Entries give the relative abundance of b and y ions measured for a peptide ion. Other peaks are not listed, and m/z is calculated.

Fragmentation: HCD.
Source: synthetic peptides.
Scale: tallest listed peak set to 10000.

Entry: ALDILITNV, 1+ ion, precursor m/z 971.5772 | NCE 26
[185.128, 200] "b2",
[232.129, 600] "y2",
[300.155, 1700] "b3",
[333.177, 700] "y3",
[413.239, 5498] "b4",
[446.261, 700] "y4",
[526.324, 10000] "b5",
[559.345, 600] "y5",
[639.408, 4399] "b6",
[740.455, 1600] "b7",
[854.498, 400] "b8"

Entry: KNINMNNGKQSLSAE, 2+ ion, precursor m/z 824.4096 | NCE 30
[148.060, 10000] "y1",
[219.098, 3638] "y2",
[243.145, 4093] "b2",
[306.130, 4545] "y3",
[356.229, 7275] "b3",
[419.214, 2272] "y4",
[470.272, 1819] "b4",
[571.790, 2728] "b10++",
[589.777, 909] "y11++",
[601.313, 6365] "b5",
[615.306, 5455] "b11++",
[634.304, 1819] "y6",
[671.848, 6365] "b12++",
[715.356, 7730] "b6",
[762.399, 1364] "y7",
[819.421, 3638] "y8",
[886.420, 3638] "b8",
[933.464, 1819] "y9",
[1014.515, 4093] "b9",
[1047.506, 2728] "y10",
[1142.573, 2272] "b10",
[1178.547, 1819] "y11",
[1229.606, 1819] "b11",
[1292.590, 2728] "y12",
[1342.690, 1364] "b12"

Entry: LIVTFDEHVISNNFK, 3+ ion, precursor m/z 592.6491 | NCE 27
[147.113, 200] "y1",
[227.175, 2700] "b2",
[294.181, 200] "y2",
[326.244, 300] "b3",
[479.759, 200] "y8++",
[544.280, 300] "y9++",
[601.794, 300] "y10++",
[609.299, 600] "y5",
[675.328, 1400] "y11++",
[722.383, 800] "y6",
[725.852, 3601] "y12++",
[775.386, 10000] "y13++",
[821.452, 400] "y7",
[831.928, 700] "y14++",
[958.510, 300] "y8",
[1087.553, 100] "y9"

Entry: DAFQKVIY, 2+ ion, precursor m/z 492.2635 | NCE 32
[182.081, 10000] "y1",
[187.071, 2900] "b2",
[295.165, 1801] "y2",
[295.650, 100] "b5++",
[334.140, 2300] "b3",
[399.231, 600] "y6++",
[462.198, 2800] "b4",
[522.329, 2000] "y4",
[590.293, 2300] "b5",
[650.387, 1400] "y5",
[689.362, 10000] "b6",
[797.456, 700] "y6",
[802.446, 1700] "b7"

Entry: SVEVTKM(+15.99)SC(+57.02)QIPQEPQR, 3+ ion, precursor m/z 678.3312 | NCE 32
[175.119, 700] "y1",
[187.108, 1899] "b2",
[316.150, 1200] "b3",
[377.696, 1801] "y6++",
[400.230, 1400] "y3",
[415.219, 300] "b4",
[516.266, 200] "b5",
[529.273, 600] "y4",
[640.305, 200] "b11++",
[657.331, 600] "y5",
[754.384, 10000] "y6",
[759.364, 100] "y12++",
[809.887, 200] "y13++",
[859.422, 200] "y14++",
[867.468, 500] "y7",
[878.429, 200] "b8",
[923.943, 500] "y15++",
[995.527, 200] "y8",
[1038.459, 200] "b9",
[1166.518, 400] "b10",
[1242.590, 200] "y10"

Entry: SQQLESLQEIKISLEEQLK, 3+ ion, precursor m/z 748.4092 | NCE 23
[216.098, 6738] "b2",
[344.156, 2827] "b3",
[457.241, 1522] "b4",
[544.322, 870] "y9++",
[586.283, 652] "b5",
[600.864, 435] "y10++",
[646.341, 435] "y5",
[665.385, 652] "y11++",
[699.385, 435] "b12++",
[729.414, 1087] "y12++",
[759.425, 435] "y6",
[785.956, 870] "y13++",
[829.472, 3262] "y14++",
[846.457, 870] "y7",
[893.993, 5654] "y15++",
[950.536, 5869] "y16++",
[959.541, 652] "y8",
[1014.565, 10000] "y17++",
[1156.584, 217] "b10"

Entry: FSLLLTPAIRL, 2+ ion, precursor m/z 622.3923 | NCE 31
[132.102, 600] "y1",
[235.108, 1700] "b2",
[285.192, 300] "y5++",
[288.203, 400] "y2",
[348.192, 2700] "b3",
[461.276, 1500] "b4",
[569.377, 7700] "y5",
[574.360, 300] "b5",
[670.425, 9600] "y6",
[675.408, 200] "b6",
[783.509, 10000] "y7",
[896.593, 4800] "y8",
[1009.677, 1400] "y9",
[1096.709, 500] "y10"